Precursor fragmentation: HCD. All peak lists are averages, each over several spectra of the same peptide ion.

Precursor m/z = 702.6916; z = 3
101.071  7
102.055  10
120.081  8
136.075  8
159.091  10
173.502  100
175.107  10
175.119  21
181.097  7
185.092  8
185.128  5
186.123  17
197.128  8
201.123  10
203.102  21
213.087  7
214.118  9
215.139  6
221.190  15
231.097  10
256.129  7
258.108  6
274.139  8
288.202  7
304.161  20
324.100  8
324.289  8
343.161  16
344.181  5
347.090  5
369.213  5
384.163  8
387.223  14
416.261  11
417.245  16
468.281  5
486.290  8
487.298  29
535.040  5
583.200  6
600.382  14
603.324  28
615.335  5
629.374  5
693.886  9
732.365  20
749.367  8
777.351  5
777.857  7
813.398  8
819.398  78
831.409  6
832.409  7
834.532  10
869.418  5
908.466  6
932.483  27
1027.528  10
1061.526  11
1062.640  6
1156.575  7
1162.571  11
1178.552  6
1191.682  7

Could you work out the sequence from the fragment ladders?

The precursor m/z of 702.6916 at charge 3+ translates to a neutral mass of 2105.053 Da.

Starting from water plus a proton (19.018), the y series reads from the C-terminus:
y1 175.119: +156.101 = R
y2 304.161: +129.042 = E
y3 417.245: +113.084 = L/I
y4 603.324: +186.079 = W
y5 732.365: +129.041 = E
y6 819.398: +87.033 = S
y7 932.483: +113.085 = L/I
y8 1061.526: +129.043 = E
y9 1162.571: +101.045 = T
What remains between the final y ion and the whole peptide (MH+)? 943.49 = a gap of unknown composition

With a proton (1.007) as the starting point, the b ladder from the N-terminus reads:
b2 203.102: +202.095 = a gap that could be A + M, or C + V, or T + T
b3 274.139: +71.037 = A
b4 387.223: +113.084 = L/I
b5 486.290: +99.067 = V
b6 615.335: +129.045 = E
b8 831.409: +216.074 = a gap that could be C + L/I, or D + T, or E + S

From b 831.409, y 1162.571 and the neutral mass: 113.09 = L/I

Putting the steps together: [gap 202.095]ALVE[gap 216.074]LTELSEWLER. This is not a full sequence. Read L as L or I.

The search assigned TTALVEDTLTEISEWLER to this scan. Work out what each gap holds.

202.095 Da is TT, whose residues add up to 202.095.
216.074 Da is DT, whose residues add up to 216.075.
The whole peptide comes to 2105.053 Da, against 2105.053 measured.

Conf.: 99%
Peak labels: 175.119: y1, 304.161: y2, 417.245: y3, 603.324: y4, 732.365: y5, 819.398: y6, 932.483: y7, 1061.526: y8, 1162.571: y9, 203.102: b2, 274.139: b3, 387.223: b4, 486.290: b5, 615.335: b6, 831.409: b8, 185.092: b2-H2O, 256.129: b3-H2O, 369.213: b4-H2O, 468.281: b5-H2O, 813.398: b8-H2O, 1027.528: b10-H2O, 1156.575: b11-H2O, 175.107: a2, 185.128: internal AL, 197.128: internal TL-H2O, 201.123: internal IS, 213.087: internal TE-H2O, 215.139: internal TL, 231.097: internal TE, 344.181: internal LTE, 102.055: immonium E, 159.091: immonium W